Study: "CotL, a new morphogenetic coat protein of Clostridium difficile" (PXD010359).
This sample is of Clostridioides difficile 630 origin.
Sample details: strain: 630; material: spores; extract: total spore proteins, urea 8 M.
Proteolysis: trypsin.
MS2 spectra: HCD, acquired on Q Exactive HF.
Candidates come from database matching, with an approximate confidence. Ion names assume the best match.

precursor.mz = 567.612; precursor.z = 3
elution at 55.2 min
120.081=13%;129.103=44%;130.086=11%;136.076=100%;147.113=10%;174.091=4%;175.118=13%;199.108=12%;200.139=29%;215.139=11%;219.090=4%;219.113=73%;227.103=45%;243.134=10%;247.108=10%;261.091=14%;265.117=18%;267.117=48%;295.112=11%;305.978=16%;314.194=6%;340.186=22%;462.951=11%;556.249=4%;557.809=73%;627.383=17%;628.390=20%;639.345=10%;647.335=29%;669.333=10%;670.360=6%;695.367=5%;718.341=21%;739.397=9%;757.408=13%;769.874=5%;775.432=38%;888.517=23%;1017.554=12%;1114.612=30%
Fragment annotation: y1 at 175.12, y5 at 647.34, y6 at 775.43, y7 at 888.52, y8 at 1017.55, y9 at 1114.61, y9^2 at 557.81, y10^2 at 639.35, b2 at 295.11, a2 at 267.12, int(PE-28) at 199.11, int(EI-28) at 215.14, int(PE) at 227.10, int(EI) at 243.13, int(ME) at 261.09, int(PEI) at 340.19, immonium Y at 136.08
Candidate: YMEYPEIKTEIER
Estimated probability: 0.99
Mods: none
Formula: C76H117N17O25S
Calculated monoisotopic mass: 1699.8127 Da
Backbone bonds with an ion: 8 of 12
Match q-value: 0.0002
Protein: Phosphoglucosamine mutase (glmM, Q18CL0)
Position in protein: 386-398
Taxon: Clostridioides difficile